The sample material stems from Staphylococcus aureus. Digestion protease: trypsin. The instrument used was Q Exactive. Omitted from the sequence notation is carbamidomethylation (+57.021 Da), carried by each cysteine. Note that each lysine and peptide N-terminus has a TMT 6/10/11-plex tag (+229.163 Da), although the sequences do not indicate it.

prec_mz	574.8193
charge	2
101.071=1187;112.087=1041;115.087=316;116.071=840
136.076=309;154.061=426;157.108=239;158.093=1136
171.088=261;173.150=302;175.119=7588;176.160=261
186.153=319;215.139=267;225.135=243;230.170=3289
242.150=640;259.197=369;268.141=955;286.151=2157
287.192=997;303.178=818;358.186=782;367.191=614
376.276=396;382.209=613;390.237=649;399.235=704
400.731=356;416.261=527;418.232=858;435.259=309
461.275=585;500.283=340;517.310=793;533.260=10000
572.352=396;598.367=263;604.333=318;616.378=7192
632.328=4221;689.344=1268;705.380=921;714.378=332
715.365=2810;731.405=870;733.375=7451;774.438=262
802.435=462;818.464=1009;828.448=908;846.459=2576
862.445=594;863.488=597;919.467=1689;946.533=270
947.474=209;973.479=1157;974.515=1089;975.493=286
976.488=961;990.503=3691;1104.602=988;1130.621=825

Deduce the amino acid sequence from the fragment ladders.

Precursor m/z 574.8193, charge 2+, neutral mass 1147.624 Da.

The y series goes from the C-terminus, and its starting value is water plus a proton (19.018):
y1 175.119: +156.101 = R
y2 303.178: +128.059 = Q
y3 416.261: +113.083 = L/I
y4 517.310: +101.049 = T
y5 616.378: +99.068 = V
y6 731.405: +115.027 = D
y7 862.445: +131.040 = M
Gap from the last y ion to MH+: 286.19 = G with the terminal +229.16

Start at 1.007 (a proton) and follow the b series from the N-terminus:
b1 287.192: +286.185 = G with the terminal +229.16
b2 418.232: +131.040 = M
b3 533.260: +115.028 = D
b4 632.328: +99.068 = V
b5 733.375: +101.047 = T
b6 846.459: +113.084 = L/I
b7 974.515: +128.056 = Q
End of the b ladder to MH+ - H2O: 156.11 = R

It matches GMDVTLQR, which is 1147.622 Da by calculation. The steps do not tell L from I, so the letters chosen there are not shown by the ladders.

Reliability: 99%
Assignments: 175.119 y1, 303.178 y2, 416.261 y3, 517.310 y4, 616.378 y5, 731.405 y6, 862.445 y7, 287.192 b1, 418.232 b2, 533.260 b3, 632.328 b4, 733.375 b5, 846.459 b6, 974.515 b7, 157.108 y1-H2O, 158.093 y1-NH3, 286.151 y2-NH3, 399.235 y3-NH3, 500.283 y4-NH3, 598.367 y5-H2O, 714.378 y6-NH3, 715.365 b5-H2O, 828.448 b6-H2O, 259.197 a1, 390.237 a2, 604.333 a4, 705.380 a5, 818.464 a6, 215.139 int(TL), 242.150 int(LQ), 101.071 imm(Q), 112.087 imm(R-NH3), 230.170 intact tag